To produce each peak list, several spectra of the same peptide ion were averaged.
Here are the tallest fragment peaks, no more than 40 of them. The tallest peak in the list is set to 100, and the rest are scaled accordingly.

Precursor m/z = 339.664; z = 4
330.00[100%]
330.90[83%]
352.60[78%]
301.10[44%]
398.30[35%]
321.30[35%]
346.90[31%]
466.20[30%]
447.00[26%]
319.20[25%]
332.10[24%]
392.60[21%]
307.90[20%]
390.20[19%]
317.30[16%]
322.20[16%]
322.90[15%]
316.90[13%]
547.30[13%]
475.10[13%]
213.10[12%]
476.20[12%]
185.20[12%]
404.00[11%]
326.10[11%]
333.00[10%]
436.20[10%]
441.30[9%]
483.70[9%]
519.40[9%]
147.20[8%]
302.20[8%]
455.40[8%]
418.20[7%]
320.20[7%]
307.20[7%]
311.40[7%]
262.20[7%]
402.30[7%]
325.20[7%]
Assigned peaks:
- 147.20: y1+ +K
- 262.20: y2+ +D
- 319.20: y3+ +G
- 390.20: y4+ +A
- 352.60: y10+++
- 321.30: b5++
- 483.70: b8++ +NPN
- 301.10: b2+ or y6++
- 398.30: b3+ or y11+++
- 519.40: b9++ or y10-H2O++
Assignment: YHPDKNPNAGDK (confident)
PTMs: none
Explained intensity: 32%
Protein: Mitochondrial protein import protein mas5 (mas5, O74752)
Position in protein: 33-44

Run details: The material is from Schizosaccharomyces pombe. The fragmentation method was CID. The fragment scans are low resolution (about ±0.5 m/z).